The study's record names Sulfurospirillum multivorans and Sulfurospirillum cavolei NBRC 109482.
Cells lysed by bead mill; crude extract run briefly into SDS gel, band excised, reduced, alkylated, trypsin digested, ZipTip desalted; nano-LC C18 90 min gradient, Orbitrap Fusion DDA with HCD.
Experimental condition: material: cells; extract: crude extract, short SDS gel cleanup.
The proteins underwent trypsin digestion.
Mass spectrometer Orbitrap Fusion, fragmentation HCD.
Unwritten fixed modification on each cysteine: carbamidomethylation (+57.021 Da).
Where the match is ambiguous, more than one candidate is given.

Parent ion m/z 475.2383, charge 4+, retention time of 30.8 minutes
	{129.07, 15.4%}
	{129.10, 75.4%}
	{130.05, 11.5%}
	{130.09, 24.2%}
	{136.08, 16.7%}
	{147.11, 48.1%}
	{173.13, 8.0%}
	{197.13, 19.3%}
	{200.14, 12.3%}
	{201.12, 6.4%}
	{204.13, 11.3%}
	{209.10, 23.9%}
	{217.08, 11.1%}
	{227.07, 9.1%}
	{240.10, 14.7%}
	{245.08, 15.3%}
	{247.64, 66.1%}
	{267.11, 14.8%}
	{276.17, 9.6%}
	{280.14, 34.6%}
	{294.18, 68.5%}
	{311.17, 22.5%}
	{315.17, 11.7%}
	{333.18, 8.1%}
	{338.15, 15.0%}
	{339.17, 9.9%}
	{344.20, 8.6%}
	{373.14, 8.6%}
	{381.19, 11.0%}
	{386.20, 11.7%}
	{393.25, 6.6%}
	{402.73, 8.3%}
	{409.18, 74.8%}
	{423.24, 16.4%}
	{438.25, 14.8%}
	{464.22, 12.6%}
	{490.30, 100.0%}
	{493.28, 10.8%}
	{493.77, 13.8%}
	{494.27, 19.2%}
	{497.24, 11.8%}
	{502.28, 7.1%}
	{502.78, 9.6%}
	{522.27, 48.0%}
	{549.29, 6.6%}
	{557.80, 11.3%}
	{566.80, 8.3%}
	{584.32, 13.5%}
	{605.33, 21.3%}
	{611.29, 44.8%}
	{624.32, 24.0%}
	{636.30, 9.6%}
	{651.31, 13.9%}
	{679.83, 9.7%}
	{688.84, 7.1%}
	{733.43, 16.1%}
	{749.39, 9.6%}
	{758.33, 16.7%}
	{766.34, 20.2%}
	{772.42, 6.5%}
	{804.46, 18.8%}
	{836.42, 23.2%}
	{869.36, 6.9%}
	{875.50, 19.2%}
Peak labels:
147.11: y1
294.18: y2
393.25: y3
197.13: y3++
490.30: y4
605.33: y5
733.43: y6
804.46: y7
402.73: y7++
875.50: y8
438.25: y8++
502.28: y9++
566.80: y10++
624.32: y11++
688.84: y12++
280.14: b3
409.18: b4
522.27: b5
651.31: b6
766.34: b7
129.10: y1-H2O
130.09: y1-NH3
276.17: y2-H2O
493.28: y9-H2O++
493.77: y9-NH3++
557.80: y10-H2O++
679.83: y12-H2O++
381.19: a4
494.27: a5
200.14: AK internal
209.10: AH internal
217.08: ED-CO internal
227.07: ED-H2O internal
245.08: ED internal
267.11: HE internal
315.17: AKD internal
338.15: AHE internal
344.20: PVF internal
373.14: DEQ internal
386.20: AAKD internal
Putative peptide: AAHEIEDEQAAKDPVFK - almost certain, 99%
Intensity explained: 71%
From protein: Periplasmic monocarboxylate binding protein of TRAP transport system (SMUL_1915, A0AA86E018)